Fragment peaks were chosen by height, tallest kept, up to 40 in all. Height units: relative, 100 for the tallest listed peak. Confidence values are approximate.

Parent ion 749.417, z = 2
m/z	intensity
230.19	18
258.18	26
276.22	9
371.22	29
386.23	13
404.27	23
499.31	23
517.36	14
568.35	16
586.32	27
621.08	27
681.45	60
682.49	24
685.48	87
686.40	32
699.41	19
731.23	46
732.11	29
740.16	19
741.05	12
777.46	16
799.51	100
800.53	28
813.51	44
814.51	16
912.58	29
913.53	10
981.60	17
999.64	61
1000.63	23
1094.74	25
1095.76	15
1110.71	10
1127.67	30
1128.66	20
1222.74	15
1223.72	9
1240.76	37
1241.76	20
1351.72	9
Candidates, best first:
1) (cam)-SILQSLNPALQEK (prob. 70%)
Neutral mass: 1496.819 Da
Peak labels:
230.19	18	a_2
258.18	26	b_2
276.22	9	y_2
371.22	29	b_3
386.23	13	y_3-H2O
404.27	23	y_3
499.31	23	b_4
517.36	14	y_4
568.35	16	b_5-H2O
586.32	27	b_5
621.08	27	y_11²⁺
681.45	60	b_6-H2O
682.49	24	b_6-H2O isotope
685.48	87	y_6
686.40	32	y_6 isotope
699.41	19	b_6
731.23	46	?
732.11	29	?
740.16	19	?
741.05	12	?
777.46	16	?
799.51	100	y_7
800.53	28	y_7 isotope
813.51	44	b_7
814.51	16	b_7 isotope
912.58	29	y_8
913.53	10	y_8 isotope
981.60	17	b_9
999.64	61	y_9
1000.63	23	y_9 isotope
1094.74	25	b_10
1095.76	15	b_10 isotope
1110.71	10	y_10-NH3
1127.67	30	y_10
1128.66	20	y_10 isotope
1222.74	15	b_11
1223.72	9	?
1240.76	37	y_11
1241.76	20	y_11 isotope
1351.72	9	b_12

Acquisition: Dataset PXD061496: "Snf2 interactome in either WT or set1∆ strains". Source organism: Saccharomyces cerevisiae. The protease used was trypsin. Tandem mass spectra were obtained on Orbitrap Fusion. Fragment m/z values are accurate only to about 0.5.